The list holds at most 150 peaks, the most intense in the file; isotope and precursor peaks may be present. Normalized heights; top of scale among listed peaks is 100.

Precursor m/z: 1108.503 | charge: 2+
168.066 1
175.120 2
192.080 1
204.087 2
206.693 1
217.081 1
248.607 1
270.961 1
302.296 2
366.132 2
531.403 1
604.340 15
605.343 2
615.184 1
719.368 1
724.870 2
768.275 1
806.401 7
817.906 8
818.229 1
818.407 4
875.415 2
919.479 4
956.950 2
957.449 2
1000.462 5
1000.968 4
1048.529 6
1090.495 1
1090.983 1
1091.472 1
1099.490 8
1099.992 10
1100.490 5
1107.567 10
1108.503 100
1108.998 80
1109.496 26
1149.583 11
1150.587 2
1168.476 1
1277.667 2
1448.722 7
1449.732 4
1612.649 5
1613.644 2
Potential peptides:
- SESYDADGNKTEISDGTLSAR (confidence 0.99)
Elemental formula: C89H142N26O40
Calculated mass: 2214.9877 Da
Explained intensity: 93%
Neutral mass: 2214.991 Da
Residues whose order the peaks leave open: S1-E2, A6-D7, G8-N9, G16-A20
What each peak is:
- 175.12: y1+
- 217.08: b2+
- 366.13: internal SYD
- 604.34: y6+
- 605.34: y6+ iso1
- 719.37: y7+
- 724.87: y14++
- 768.28: b7+
- 806.40: y8+
- 817.91: y16++
- 818.41: y16++ iso1
- 875.42: y17++
- 919.48: y9+
- 956.95: y18++
- 957.45: y18++ iso1
- 1000.46: y19++
- 1000.97: y19++ iso1
- 1048.53: y10+
- 1099.49: precursor-H2O++
- 1099.99: precursor-H2O++ iso1
- 1100.49: precursor-H2O++ iso2
- 1108.50: precursor++
- 1109.00: precursor++ iso1
- 1109.50: precursor++ iso2
- 1149.58: y11+
- 1150.59: y11+ iso1
- 1168.48: b11+
- 1277.67: y12+
- 1448.72: y14+
- 1449.73: y14+ iso1
- 1612.65: b15+
- 1613.64: b15+ iso1

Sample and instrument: The digesting enzyme was trypsin.